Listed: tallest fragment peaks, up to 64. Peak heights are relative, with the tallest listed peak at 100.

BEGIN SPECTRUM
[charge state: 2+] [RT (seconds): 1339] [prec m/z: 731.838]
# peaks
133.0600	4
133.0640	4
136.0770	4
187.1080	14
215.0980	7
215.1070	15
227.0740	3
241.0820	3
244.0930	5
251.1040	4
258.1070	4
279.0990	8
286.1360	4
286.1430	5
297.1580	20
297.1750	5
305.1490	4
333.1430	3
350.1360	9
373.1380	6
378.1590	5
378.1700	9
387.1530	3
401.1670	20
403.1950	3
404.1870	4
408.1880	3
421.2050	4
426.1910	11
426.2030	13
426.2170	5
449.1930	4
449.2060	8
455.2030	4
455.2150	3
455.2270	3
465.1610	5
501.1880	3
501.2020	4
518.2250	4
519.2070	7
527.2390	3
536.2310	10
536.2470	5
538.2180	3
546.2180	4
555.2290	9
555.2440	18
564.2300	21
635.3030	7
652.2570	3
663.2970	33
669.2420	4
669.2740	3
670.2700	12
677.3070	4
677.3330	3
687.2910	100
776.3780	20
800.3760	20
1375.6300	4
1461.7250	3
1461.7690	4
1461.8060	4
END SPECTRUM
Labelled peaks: 133.0600 y1, 136.0770 immonium Y, 187.1080 a2, 244.0930 y2-H2O, 251.1040 internal-DY-CO, 258.1070 internal-QE, 279.0990 internal-DY, 286.1430 b3, 350.1360 internal-ADY, 373.1380 y3-H2O, 387.1530 internal-QEE, 401.1670 b4, 501.1880 y4-H2O, 519.2070 y4, 536.2310 a5, 546.2180 b5-H2O, 555.2440 internal-PAQEE, 564.2300 b5, 635.3030 a6, 663.2970 b6, 669.2740 y6-H2O, 670.2700 y6-NH3, 687.2910 y6, 776.3780 b7, 800.3760 y7
First choice: DVADYVIPAQEEN
Est. probability: 99%
Not ruled out: none in contention
Modifications: none; Formula: C63H95N15O25; Explained intensity: 62%; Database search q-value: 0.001; Source protein: P2X purinoceptor 4 (P2RX4, Q99571); Protein's organism: Homo sapiens

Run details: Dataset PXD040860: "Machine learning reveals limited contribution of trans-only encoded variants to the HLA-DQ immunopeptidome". Sample organism: Homo sapiens. The analysis was done without digesting the sample with a protease. Instrument for these spectra: TripleTOF 5600.